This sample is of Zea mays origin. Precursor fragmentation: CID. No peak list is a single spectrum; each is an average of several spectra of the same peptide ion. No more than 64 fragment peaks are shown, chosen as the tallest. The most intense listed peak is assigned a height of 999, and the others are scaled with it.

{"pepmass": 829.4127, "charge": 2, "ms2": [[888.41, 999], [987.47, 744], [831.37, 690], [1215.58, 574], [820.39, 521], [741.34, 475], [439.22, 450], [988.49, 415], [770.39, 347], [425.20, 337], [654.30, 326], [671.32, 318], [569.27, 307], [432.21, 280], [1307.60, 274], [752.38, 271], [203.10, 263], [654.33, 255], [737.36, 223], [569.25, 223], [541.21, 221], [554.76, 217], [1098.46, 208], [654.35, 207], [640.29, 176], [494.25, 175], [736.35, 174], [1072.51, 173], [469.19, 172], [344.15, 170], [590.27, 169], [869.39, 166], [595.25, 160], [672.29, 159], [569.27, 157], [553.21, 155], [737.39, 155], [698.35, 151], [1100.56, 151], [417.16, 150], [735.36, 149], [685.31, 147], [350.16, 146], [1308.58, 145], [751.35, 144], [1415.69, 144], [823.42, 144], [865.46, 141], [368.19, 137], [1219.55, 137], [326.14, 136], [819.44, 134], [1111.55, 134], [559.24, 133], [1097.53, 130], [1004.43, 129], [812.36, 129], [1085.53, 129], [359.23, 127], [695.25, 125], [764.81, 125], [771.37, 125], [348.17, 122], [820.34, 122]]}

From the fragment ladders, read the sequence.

Precursor m/z = 829.4127, charge = 2+, neutral mass = 1656.811 Da.

From a start of water plus a proton (19.018), the y ions read from the C-terminal end:
y(n) 432.21: +413.19 = residues left unassigned
y(n) 569.27: +137.06 = H
y(n) 640.29: +71.02 = A
y(n) 741.34: +101.05 = T
y(n) 888.41: +147.07 = F
y(n) 987.47: +99.06 = V
y(n) 1100.56: +113.09 = L/I
y(n) 1215.58: +115.02 = D
y(n) 1415.69: +200.11 = possibly L/I + S, or T + V (order not shown)
Difference between MH+ and the last y ion: 242.13 = possibly E + L/I, or K + N (order not shown)

Beginning at a proton (1.007), read the b ions from the N-terminus:
b(n) 344.15: +343.14 = residues left unassigned
b(n) 671.32: +327.17 = residues left unassigned
b(n) 770.39: +99.07 = V

Across the two ladders, b 344.15 to the complement of y 1415.69: 101.01 = T
Across the two ladders, b 344.15 to the complement of y 1215.58: 99.10 = V

Result: [242.13 Da]TVDLVFTAH[413.19 Da], incomplete where a mass is shown. Any L could be I.

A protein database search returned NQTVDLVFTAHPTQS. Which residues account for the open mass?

The gap of 242.13 is NQ, calculated 242.102.
The gap of 413.19 is PTQS, calculated 413.191.
Its calculated mass is 1656.811 Da, and the precursor gives 1656.811.

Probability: 0.99
Interpreted peaks:
y4 432.21
y5 +H 569.27
y6 +A 640.29
y7 +T 741.34
y8 +F 888.41
y9 +V 987.47
y9(2+) 494.25
y10 +L 1100.56
y11 +D 1215.58
y13 +TV 1415.69
b3 +NQT 344.15
b6 +VDL 671.32
b7 +V 770.39
b3-18 326.14
b4-18 425.20
b5-17 541.21
b6-17 654.30
b7-18 752.38
b10-17 1072.51
precursor-18(2+) 820.39
y9+i 988.49